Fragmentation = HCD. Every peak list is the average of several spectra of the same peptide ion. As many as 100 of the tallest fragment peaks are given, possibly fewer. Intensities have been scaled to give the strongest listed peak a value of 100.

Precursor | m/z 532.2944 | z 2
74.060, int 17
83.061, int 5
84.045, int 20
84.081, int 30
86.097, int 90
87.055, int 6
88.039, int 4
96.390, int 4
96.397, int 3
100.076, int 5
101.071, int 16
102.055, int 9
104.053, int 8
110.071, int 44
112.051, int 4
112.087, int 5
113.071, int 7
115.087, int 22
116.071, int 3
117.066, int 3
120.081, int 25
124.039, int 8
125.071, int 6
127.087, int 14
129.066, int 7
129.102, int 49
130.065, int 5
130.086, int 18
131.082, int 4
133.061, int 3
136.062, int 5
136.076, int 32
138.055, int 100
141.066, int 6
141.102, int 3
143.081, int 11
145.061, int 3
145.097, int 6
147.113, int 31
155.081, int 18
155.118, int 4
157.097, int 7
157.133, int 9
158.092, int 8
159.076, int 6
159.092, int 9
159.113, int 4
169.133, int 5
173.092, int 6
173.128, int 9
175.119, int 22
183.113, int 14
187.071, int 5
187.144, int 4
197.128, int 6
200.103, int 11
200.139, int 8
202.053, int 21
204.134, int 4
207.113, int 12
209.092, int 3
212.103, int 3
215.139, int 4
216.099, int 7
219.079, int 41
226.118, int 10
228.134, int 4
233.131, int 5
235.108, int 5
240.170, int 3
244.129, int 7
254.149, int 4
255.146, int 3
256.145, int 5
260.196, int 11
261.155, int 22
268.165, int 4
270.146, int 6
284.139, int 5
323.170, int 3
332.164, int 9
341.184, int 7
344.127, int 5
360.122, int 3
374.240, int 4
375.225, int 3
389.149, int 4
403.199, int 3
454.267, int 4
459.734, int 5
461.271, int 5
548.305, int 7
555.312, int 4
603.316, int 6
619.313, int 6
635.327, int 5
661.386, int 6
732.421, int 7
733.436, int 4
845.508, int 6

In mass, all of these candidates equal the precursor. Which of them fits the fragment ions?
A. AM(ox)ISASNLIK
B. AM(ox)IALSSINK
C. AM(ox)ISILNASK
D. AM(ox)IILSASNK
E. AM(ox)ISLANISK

The answer is B.

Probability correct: 99%
Peak assignments: {"y1": 147.113, "y2": 261.155, "y3": 374.240, "y4": 461.271, "y5": 548.305, "y6": 661.386, "y7": 732.421, "y8": 845.508, "b2": 219.079, "b3": 332.164, "b4": 403.199, "b6": 603.316, "y1-H2O": 129.102, "y1-NH3": 130.086, "y2-NH3": 244.129, "b2-CH4SO": 155.081, "b3-CH4SO": 268.165, "immonium K-NH3": 84.081, "immonium L/I": 86.097, "immonium N": 87.055, "immonium M": 104.053, "y7 13C": 733.436}